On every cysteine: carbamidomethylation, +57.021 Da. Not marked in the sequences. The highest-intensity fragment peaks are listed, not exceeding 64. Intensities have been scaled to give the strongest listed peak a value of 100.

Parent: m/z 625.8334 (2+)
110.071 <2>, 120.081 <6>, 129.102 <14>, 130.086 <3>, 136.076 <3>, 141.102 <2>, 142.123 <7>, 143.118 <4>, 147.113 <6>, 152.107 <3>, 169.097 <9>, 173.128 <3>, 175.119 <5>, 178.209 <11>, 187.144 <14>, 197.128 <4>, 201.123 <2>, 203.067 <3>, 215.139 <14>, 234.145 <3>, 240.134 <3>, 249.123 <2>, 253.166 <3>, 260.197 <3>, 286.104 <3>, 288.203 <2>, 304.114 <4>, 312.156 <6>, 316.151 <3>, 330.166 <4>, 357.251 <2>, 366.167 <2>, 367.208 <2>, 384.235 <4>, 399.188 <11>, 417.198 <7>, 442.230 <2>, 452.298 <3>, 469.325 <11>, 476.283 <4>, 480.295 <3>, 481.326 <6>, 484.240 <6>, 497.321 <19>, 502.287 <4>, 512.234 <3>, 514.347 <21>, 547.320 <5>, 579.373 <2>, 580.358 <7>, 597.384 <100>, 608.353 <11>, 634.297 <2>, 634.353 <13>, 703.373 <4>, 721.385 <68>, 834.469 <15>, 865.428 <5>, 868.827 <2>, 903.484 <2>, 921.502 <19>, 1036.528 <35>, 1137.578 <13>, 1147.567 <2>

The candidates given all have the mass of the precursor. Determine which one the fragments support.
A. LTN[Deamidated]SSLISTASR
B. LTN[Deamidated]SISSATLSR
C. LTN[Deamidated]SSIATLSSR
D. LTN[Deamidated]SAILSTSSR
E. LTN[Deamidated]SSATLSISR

Chosen: B (LTN[Deamidated]SISSATLSR). The b and y ions that match come to 9 for A, 12 for B, 9 for C, 8 for D and 8 for E.

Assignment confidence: 0.99
Fragment assignments:
internal SI-CO	173.128
y1	175.119
a2	187.144
b2-H2O	197.128
internal SI	201.123
internal N[Deamidated]S	203.067
b2	215.139
internal TN[Deamidated]S-H2O	286.104
internal TN[Deamidated]S	304.114
b3-H2O	312.156
internal N[Deamidated]SI	316.151
b3	330.166
b4-H2O	399.188
b4	417.198
y4	476.283
y5	547.320
y6	634.353
y7-H2O	703.373
y7	721.385
y8	834.469
y9-H2O	903.484
y9	921.502
y10	1036.528
y11	1137.578